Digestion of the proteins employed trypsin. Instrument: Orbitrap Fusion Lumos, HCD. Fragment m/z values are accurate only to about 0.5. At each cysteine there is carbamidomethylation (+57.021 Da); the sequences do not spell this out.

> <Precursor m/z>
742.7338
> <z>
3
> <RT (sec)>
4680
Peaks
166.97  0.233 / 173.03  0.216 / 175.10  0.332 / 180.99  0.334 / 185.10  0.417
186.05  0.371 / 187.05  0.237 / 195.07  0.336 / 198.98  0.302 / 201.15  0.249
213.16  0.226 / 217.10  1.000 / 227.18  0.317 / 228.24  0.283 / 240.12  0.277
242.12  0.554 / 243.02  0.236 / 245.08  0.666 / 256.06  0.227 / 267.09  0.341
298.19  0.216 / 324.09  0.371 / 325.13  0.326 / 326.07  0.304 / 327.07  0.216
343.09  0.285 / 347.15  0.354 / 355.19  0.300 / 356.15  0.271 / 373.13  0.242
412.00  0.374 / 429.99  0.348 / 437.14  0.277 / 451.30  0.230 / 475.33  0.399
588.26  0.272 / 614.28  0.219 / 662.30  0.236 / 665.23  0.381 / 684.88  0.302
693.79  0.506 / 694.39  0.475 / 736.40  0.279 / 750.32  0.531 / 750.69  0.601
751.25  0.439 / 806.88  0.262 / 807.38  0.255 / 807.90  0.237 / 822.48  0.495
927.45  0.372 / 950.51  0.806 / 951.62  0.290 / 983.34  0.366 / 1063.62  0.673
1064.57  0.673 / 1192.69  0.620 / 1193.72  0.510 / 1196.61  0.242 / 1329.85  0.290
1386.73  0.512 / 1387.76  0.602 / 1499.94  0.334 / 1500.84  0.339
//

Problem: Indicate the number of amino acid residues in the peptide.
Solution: The peptide has 20 residues.

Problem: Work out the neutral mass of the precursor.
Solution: 2225.180 Da, obtained as 3 × (m/z − 1.00728).

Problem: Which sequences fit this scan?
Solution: DEQGALLLGHELQSFLKTAR
ID confidence: confident

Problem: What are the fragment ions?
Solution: 217.10 (a2) | 950.51 (y8) | 1063.62 (y9) | 245.08 (b2) | 1192.69 (y10) | 750.69 (y13++) | 1386.73 (y12) | 1193.72 (y10 isotope) | 693.79 (y12++) | 822.48 (y7) | 475.33 (y4) | 665.23 (y11++) | 927.45 (y17++) | 347.15 (y3) | 1500.84 (y13 isotope) | 1499.94 (y13) | 175.10 (y1) | 684.88 (b19+++ or y12-H2O++) | 1329.85 (y11) | 951.62 (y8 isotope) | 806.88 (y14++) | 373.13 (b3) | 614.28 (b6)

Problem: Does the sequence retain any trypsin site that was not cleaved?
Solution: The enzyme failed to cut after K17, giving a count of 1.

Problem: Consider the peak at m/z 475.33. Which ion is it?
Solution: m/z 475.33 = y4; the last 4 residues (KTAR), charge 1+.

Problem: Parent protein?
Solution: HMG domain-containing protein 4 (HMGXB4, Q9UGU5), residues 230 to 249.

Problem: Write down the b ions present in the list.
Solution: b2, b3 and b6.